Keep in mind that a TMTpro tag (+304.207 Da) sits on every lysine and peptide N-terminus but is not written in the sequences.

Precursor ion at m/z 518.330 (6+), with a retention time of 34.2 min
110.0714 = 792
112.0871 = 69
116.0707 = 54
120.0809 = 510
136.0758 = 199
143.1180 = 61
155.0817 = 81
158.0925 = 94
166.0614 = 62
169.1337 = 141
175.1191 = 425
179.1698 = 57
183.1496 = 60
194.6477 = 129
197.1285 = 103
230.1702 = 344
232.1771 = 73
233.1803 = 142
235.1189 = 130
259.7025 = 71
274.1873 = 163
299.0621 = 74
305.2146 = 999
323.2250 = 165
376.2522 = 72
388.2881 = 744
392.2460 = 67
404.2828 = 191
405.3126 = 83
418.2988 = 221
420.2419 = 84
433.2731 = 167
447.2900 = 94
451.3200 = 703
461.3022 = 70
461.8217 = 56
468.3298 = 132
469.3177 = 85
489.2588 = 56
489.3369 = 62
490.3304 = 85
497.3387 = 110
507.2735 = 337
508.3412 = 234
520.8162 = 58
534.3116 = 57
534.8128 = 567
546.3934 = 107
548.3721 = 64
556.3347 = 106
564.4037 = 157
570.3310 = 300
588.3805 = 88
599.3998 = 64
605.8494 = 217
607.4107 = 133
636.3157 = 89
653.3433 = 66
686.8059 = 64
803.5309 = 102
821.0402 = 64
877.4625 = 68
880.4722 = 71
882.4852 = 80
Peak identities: 451.32 y1 | 508.34 y2 | 607.41 y3 | 803.53 y5 | 599.40 y9+++ | 392.25 b1 | 507.27 b2 | 636.32 b3 | 534.81 b4++ | 570.33 b5++ | 605.85 b6++ | 490.33 y2-H2O | 489.26 b2-H2O | 305.21 tag ion
Best candidate: SDEKAAVAGKKPVVGK
How sure: near certain
Chemical formula: C109[13C]35H247N25[15N]10O37 | Bonds covered: 11 of 15 | Organism: Homo sapiens

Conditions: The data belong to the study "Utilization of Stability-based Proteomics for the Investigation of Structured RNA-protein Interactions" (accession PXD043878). The sample derives from Homo sapiens. Conditions of this sample: strain: LNCaP; material: nuclear lysate. Enzyme: trypsin. Mass spectrometer: Orbitrap Exploris 480. Fragmentation method: HCD.